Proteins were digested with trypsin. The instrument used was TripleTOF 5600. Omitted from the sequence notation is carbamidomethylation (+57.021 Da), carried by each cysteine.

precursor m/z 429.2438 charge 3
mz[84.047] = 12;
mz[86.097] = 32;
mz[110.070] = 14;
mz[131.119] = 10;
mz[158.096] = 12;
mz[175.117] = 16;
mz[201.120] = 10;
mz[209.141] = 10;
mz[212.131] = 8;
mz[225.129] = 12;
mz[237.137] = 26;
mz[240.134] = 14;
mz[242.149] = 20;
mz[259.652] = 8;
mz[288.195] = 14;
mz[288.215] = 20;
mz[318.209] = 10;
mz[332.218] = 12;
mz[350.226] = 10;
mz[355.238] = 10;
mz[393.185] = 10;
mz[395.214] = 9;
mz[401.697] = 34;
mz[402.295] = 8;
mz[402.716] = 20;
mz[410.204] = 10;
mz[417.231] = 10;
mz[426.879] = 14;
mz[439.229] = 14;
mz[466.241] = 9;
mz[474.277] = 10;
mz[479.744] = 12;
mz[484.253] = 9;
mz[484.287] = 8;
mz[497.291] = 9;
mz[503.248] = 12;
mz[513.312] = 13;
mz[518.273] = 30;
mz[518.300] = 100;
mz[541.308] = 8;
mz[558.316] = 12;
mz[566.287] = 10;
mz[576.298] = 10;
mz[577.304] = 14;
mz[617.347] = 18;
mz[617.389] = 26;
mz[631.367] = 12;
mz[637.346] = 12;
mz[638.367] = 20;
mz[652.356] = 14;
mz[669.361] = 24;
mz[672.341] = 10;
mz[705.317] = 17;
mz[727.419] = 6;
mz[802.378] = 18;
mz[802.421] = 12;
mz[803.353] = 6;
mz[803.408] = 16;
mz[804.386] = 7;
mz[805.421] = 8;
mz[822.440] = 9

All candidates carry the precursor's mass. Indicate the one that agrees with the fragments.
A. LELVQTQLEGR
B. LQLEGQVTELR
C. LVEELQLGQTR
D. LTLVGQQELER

The peptide is LQLEGQVTELR (B).

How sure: probable, 95%
Matched peaks:
175.117 → y1
518.300 → y4
259.652 → y4++
466.241 → y8++
242.149 → b2
355.238 → b3
484.287 → b4
541.308 → b5
669.361 → b6
158.096 → y1-NH3
727.419 → y6-H2O
225.129 → b2-NH3
86.097 → L/I immonium